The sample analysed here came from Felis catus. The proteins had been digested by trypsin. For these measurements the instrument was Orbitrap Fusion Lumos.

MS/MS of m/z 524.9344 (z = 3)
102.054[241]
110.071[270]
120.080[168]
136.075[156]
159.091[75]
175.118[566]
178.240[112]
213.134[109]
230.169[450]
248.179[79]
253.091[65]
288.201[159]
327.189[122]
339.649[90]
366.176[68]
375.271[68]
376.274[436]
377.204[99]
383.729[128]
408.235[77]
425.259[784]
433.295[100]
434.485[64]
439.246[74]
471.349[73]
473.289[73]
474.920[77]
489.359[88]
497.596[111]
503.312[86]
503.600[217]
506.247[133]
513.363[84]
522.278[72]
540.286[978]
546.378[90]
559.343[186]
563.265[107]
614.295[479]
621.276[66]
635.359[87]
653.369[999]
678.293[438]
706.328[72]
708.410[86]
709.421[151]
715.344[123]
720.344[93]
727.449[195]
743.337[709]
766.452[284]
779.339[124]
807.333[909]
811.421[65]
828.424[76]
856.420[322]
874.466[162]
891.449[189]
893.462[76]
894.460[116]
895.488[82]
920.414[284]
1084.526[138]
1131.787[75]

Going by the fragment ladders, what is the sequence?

For precursor m/z 524.9344 and charge 3+: neutral mass 1571.781 Da.

The y series is read from the C-terminus and starts from water plus a proton (19.018):
y1 175.118: +156.100 = R
y2 288.201: +113.083 = L/I
y3 425.259: +137.058 = H
y4 540.286: +115.027 = D
y5 653.369: +113.083 = L/I
y6 766.452: +113.083 = L/I
y7 895.488: +129.036 = E
Going from the last y ion to the whole peptide (MH+): 677.30 = a gap of unknown composition

b series, reading in from the N-terminus, initial value a proton (1.007):
b1 377.204: +376.197 = M(+15.99) with the terminal +229.16
b2 506.247: +129.043 = E
b3 563.265: +57.018 = G
b4 678.293: +115.028 = D
b5 807.333: +129.040 = E
b6 920.414: +113.081 = L/I

The peptide in the match is (tmt)-M(ox)EGDELLDHLR, at 1571.782 Da by calculation. Note that the steps do not separate L from I.

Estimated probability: 0.99
Peaks accounted for: [(102.05, "E immonium"), (110.07, "H immonium"), (175.12, "y1"), (213.13, "y3++"), (230.17, "tag ion"), (253.09, "int. DH"), (288.20, "y2"), (327.19, "y5++"), (366.18, "int. LDH"), (377.20, "b1"), (383.73, "y6++"), (408.24, "y3-NH3"), (425.26, "y3"), (439.25, "y7-H2O++"), (503.60, "p-CH4SO+++"), (506.25, "b2"), (522.28, "y4-H2O"), (540.29, "y4"), (563.27, "b3"), (614.30, "b4-CH4SO"), (635.36, "y5-H2O"), (653.37, "y5"), (678.29, "b4"), (743.34, "b5-CH4SO"), (766.45, "y6"), (779.34, "a5"), (807.33, "b5"), (856.42, "b6-CH4SO"), (895.49, "y7"), (920.41, "b6"), (1084.53, "b8-CH4SO")]